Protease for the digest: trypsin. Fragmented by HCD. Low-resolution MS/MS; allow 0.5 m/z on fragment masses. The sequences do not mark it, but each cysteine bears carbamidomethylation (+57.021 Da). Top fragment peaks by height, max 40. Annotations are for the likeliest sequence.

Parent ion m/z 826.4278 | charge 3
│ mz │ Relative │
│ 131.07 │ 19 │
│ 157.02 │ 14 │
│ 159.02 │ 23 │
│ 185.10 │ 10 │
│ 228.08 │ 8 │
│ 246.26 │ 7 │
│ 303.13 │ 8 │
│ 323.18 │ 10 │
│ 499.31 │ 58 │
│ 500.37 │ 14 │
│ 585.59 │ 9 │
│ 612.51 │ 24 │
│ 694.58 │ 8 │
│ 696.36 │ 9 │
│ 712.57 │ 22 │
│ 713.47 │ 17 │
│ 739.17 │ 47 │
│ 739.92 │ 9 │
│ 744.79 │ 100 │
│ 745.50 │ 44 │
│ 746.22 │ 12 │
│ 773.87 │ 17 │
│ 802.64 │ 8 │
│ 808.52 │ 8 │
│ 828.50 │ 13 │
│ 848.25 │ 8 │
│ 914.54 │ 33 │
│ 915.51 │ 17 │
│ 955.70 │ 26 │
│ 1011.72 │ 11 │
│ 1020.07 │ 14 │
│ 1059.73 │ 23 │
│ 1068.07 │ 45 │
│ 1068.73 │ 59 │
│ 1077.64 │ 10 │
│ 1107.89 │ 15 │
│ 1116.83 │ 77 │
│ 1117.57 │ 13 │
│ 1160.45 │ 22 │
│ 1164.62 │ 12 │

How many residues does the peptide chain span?
Residue count: 23.

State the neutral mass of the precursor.
That works out to 2476.262 Da: (m/z − 1.00728) × 3.

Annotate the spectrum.
744.79 → y20+++
1116.83 → y20++
499.31 → y4
1068.07 → y19++
914.54 → y8
955.70 → y17++
612.51 → y5
159.02 → b2
1160.45 → y21++
712.57 → y19+++
131.07 → a2
915.51 → y8 13C
713.47 → y6
500.37 → y4 13C
1164.62 → y10
1077.64 → y9
696.36 → y6-NH3
303.13 → y2
848.25 → y15++
228.08 → b3-H2O
246.26 → b3

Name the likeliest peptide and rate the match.
* SASPPQSQSKLSDSYSNTLPVRK (confidence 99%)

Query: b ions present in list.
b2 and b3.

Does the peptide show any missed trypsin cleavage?
2, located after K10 and R22.